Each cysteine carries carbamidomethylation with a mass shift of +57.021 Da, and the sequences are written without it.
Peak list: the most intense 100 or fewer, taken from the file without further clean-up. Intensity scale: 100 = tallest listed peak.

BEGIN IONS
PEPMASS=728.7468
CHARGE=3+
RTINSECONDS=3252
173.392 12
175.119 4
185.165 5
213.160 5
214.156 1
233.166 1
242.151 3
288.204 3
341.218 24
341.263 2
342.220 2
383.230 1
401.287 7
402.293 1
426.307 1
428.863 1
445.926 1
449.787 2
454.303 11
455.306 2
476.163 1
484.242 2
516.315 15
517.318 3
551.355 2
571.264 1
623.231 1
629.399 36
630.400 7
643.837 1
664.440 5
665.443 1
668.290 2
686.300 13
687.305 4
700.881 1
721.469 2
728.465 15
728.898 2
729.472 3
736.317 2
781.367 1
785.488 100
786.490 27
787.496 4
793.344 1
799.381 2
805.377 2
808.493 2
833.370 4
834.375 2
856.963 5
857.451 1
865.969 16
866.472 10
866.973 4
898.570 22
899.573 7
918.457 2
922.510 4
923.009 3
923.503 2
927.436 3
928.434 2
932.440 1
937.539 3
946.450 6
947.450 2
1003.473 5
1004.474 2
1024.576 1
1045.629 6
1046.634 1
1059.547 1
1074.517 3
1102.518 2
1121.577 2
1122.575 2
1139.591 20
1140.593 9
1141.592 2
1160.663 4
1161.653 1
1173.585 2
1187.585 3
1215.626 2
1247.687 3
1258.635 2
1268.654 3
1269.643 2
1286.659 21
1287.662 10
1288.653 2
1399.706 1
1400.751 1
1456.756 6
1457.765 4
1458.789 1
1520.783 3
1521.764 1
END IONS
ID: VIQLPIGSESDFLGVIDLLR
Probability: 99%
Mods: none
Chemical formula: C100H166N24O30
Monoisotopic mass: 2183.2202 Da
Precursor error: -0.7 ppm
Neutral mass: 2183.219 Da
Cleavage: one end was not made by the enzyme
Residues the ladder does not order: V1-I2
Ions assigned: y1 (175.119); y2 (288.204); y3 (401.287); y4 (516.315); y5 (629.399); y7 (785.488); y8 (898.570); y8^2 (449.787); y9 (1045.629); y10 (1160.663); y11 (1247.687); y14 (1520.783); y16^2 (865.969); y17^2 (922.510); b2 (213.160); b3 (341.218); b4 (454.303); b5 (551.355); b6 (664.440); b7 (721.469); b8 (808.493); b9 (937.539); b10 (1024.576); b11 (1139.591); b12 (1286.659); b14 (1456.756); y16-H2O^2 (856.963); y16-NH3^2 (857.451); b11-H2O (1121.577); b12-H2O (1268.654); a2 (185.165); a4 (426.307); internal-IQ-CO (214.156); internal-IQ (242.151); internal-PIGSE (484.242); b3+i (342.220); y3+i (402.293); b4+i (455.306); y4+i (517.318); y5+i (630.400); b6+i (665.443); y7+i (786.490); y7+2i (787.496); y16^2+i (866.472); y16^2+2i (866.973); y8+i (899.573); y17^2+i (923.009); y17^2+2i (923.503); y9+i (1046.634); b11-H2O+i (1122.575); b11+i (1140.593); b11+2i (1141.592); b12+i (1287.662); b14+i (1457.765)

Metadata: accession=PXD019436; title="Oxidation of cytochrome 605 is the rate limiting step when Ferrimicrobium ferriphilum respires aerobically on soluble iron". Species of origin: Ferrimicrobium acidiphilum DSM 19497. Sample details: run type: fraction series; strain: DSM 19497; material: cells; fraction: basic reverse phase fraction 05. Digest: trypsin. Measured on Orbitrap Fusion (HCD).